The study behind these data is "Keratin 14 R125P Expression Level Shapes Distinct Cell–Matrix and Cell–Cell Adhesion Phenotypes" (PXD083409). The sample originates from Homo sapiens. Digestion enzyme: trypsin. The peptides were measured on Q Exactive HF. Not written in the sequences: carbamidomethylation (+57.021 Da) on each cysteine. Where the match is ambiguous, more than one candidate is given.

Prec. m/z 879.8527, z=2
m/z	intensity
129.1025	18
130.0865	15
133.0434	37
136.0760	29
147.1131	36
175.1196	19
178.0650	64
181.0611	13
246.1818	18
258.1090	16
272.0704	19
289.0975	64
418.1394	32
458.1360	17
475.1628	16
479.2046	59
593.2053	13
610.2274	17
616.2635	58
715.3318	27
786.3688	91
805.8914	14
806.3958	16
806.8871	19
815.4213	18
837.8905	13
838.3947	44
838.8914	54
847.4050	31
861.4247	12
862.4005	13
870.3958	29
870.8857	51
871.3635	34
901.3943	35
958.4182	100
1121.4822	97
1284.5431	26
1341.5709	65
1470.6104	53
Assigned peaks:
a1	133.0434
immonium Y	136.0760
y1	175.1196
internal QE	258.1090
b2-NH3	272.0704
b2	289.0975
b3	418.1394
b4-NH3	458.1360
b4	475.1628
y4	479.2046
y5	616.2635
y6	715.3318
y7	786.3688
y8	901.3943
y9	958.4182
y10	1121.4822
y11	1284.5431
y12	1341.5709
y13	1470.6104
Match: CQEGYYGN[+0.9840]AVHGSCR - firm, 99%
Modifications: deamidation on N8
Chemical formula: C71H103N23O26S2
Precursor mass error: +1.3 ppm
Intensity explained: 61%
Protein match: Laminin subunit alpha-3 (LAMA3, Q16787)
Organism: Homo sapiens
Precursor neutral mass: 1757.691 Da
Residues the ladder does not order: C1-Q2, G12-C14